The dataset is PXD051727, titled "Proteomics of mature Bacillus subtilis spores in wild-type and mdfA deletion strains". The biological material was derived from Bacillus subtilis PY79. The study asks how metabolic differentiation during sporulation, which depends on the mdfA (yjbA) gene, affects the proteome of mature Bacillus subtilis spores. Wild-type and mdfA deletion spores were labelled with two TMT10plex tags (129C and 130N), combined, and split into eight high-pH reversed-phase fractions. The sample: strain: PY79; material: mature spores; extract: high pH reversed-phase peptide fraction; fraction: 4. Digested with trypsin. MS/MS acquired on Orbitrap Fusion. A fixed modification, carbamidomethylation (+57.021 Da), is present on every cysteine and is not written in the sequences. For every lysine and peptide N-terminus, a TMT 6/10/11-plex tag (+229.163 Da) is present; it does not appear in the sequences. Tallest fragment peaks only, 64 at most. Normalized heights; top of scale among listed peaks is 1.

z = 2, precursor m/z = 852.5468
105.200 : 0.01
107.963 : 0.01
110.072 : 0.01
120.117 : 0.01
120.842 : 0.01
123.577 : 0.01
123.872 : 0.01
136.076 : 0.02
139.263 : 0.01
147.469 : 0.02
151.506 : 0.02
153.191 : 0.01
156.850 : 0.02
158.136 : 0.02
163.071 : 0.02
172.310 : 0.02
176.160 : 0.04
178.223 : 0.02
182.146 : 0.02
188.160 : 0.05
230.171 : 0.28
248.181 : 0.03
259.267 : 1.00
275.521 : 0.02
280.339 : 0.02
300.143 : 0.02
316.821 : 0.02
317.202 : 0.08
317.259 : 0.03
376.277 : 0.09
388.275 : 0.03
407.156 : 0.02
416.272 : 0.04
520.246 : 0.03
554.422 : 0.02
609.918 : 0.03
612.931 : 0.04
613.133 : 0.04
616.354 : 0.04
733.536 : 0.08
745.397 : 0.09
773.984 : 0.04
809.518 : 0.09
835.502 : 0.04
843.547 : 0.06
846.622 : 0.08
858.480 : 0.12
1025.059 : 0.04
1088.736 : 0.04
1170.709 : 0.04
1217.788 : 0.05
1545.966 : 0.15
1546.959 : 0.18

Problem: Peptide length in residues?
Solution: The peptide has 9 residues.

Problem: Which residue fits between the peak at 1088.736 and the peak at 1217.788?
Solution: That is a gap of 129.052, so it matches glutamate (E) (residue mass 129.043).

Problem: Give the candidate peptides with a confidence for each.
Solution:
1) SVAEEIIKK [99%]

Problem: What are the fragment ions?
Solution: 230.171 = tag ion, 858.480 = b6, 745.397 = b5, 376.277 = y1, 846.622 = y3, 733.536 = y2, 317.202 = b1, 843.547 = p-H2O²⁺, 1217.788 = y6, 416.272 = b2, 616.354 = b4, 1088.736 = y5, 388.275 = a2

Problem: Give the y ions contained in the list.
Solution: y1, y2, y3, y5 and y6.

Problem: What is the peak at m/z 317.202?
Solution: m/z: 317.202 | Ion: b1 | Description: the first residue (S), charge 1+

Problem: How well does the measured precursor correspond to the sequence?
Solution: The expected m/z is 852.5474, making the error -0.7 ppm.